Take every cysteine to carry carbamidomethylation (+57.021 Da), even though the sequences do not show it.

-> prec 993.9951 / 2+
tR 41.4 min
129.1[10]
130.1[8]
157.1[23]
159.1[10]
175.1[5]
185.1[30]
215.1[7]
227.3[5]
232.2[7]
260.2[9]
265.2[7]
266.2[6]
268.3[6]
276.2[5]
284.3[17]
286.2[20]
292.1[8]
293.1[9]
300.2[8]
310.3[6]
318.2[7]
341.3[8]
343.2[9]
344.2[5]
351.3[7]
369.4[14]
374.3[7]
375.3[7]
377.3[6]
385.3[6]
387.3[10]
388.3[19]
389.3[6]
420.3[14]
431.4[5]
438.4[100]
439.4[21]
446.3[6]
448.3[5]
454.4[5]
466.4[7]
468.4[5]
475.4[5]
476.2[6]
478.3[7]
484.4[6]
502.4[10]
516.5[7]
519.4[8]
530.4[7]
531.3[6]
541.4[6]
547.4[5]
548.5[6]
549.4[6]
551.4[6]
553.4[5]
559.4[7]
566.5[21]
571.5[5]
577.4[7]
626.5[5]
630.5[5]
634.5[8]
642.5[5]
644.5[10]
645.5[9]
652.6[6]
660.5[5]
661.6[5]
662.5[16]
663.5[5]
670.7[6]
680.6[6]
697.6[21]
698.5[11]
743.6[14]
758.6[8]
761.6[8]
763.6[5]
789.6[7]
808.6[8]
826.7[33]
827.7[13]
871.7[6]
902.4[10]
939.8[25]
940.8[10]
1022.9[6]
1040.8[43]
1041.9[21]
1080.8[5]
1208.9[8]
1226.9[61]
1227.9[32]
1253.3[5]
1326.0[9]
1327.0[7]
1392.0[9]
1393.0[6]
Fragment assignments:
284.3  y2 +HK
341.3  y3 +G
438.4  y4 +P
566.5  y5 +K
697.6  y6 +M
826.7  y7 +E
939.8  y8 +I
1040.8  y9 +T
1226.9  y10 +W
1326.0  y11 +V
902.4  y15++
185.1  b2 +AL
286.2  b3 +T
387.3  b4 +T
502.4  b5 +N[Deamidated]
662.5  b6 +C
761.6  b7 +V
420.3  y4-H2O
548.5  y5-H2O
680.6  y6-NH3
808.6  y7-H2O
1208.9  y10-H2O
268.3  b3-H2O
369.4  b4-H2O
484.4  b5-H2O
644.5  b6-H2O
157.1  a2
634.5  a6
743.6  b7-H2O or y12++
159.1  immonium W
439.4  y4 isotope
698.5  y6 isotope
827.7  y7 isotope
940.8  y8 isotope
1041.9  y9 isotope
1227.9  y10 isotope
1327.0  y11 isotope
Best hit: ALTTN[Deamidated]CVWTIEMKPGHK (0.99)
Mods: deamidation on N5
Molecular formula: C87H139N23O26S2
Precursor mass error: +2.7 ppm
Explained intensity: 63%
Precursor neutral mass: 1985.976 Da
Residues whose order the peaks leave open: A1-L2, H16-K17

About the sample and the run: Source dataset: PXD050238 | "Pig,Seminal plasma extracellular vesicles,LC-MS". Organism of origin: Sus scrofa domesticus. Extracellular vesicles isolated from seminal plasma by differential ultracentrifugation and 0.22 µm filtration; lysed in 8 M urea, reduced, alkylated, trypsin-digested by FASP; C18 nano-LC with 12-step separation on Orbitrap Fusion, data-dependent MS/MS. Conditions of this sample: strain: Yorkshire; material: seminal plasma extracellular vesicles; extract: ultracentrifugation-isolated vesicles, urea lysis, FASP trypsin digest. Proteolytic enzyme: trypsin. The fragmentation method was HCD, and the measurements were made on Orbitrap Fusion. Fragments were measured at unit resolution, so match them within 0.5 m/z.